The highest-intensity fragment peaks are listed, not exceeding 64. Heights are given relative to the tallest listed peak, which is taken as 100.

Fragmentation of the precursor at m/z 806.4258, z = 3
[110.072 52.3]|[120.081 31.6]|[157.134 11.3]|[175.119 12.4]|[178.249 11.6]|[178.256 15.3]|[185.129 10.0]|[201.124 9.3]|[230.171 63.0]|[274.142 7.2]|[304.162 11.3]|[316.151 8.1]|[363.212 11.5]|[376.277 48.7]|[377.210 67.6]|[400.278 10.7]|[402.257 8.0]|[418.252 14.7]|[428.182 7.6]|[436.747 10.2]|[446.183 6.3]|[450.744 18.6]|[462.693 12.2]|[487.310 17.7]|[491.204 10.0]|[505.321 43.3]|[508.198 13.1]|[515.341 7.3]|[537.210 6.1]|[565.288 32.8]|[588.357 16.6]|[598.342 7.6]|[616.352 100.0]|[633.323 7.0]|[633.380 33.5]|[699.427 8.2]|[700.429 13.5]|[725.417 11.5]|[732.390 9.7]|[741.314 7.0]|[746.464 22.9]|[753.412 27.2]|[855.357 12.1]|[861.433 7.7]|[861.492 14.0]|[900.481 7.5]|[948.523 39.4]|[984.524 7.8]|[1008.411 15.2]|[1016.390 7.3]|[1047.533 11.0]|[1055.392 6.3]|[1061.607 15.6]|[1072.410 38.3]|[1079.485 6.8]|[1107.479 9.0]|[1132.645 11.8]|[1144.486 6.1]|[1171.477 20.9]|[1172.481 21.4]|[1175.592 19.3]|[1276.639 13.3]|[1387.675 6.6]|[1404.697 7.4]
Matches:
  [TMT6plex]-AVSEHFLQTGASVEVSLEER | very strong
Modifications: a TMT 6/10/11-plex tag on the N-terminus
Chemical formula: C102[13C]4H170N27[15N]O36
Backbone bonds with an ion: 14 of 19
Source protein: Oxidoreductase FAD/NAD(P)-binding domain protein (Dhaf_4015, B8FT09)
Residues: 208-227
Peak labels:
* 110.072 = imm. H
* 120.081 = imm. F
* 175.119 = y_1
* 230.171 = tag ion
* 304.162 = y_2
* 316.151 = internal-VSE
* 377.210 = b_5(2+)
* 400.278 = b_2
* 450.744 = b_6(2+)
* 487.310 = b_3
* 588.357 = a_4
* 598.342 = b_4-H2O
* 616.352 = b_4
* 633.323 = y_5
* 725.417 = a_5
* 732.390 = y_6
* 753.412 = b_5
* 861.433 = y_7
* 900.481 = b_6
* 984.524 = b_17-NH3(2+)
* 1047.533 = y_9
* 1175.592 = y_11
* 1276.639 = y_12
* 1387.675 = y_13-NH3
* 1404.697 = y_13

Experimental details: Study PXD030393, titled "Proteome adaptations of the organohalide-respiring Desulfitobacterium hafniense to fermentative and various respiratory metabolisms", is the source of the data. Material from Desulfitobacterium hafniense DCB-2 was analysed. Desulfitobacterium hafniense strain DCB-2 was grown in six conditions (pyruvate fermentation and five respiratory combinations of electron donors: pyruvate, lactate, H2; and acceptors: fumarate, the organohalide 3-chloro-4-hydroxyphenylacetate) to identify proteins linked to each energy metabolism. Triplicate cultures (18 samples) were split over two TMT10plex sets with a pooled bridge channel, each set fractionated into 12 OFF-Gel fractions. Sample details: strain: DCB-2; material: cells; extract: OFF-Gel peptide fraction; fraction: 02. Digestion was done with trypsin. Acquired on Orbitrap Fusion Lumos with HCD.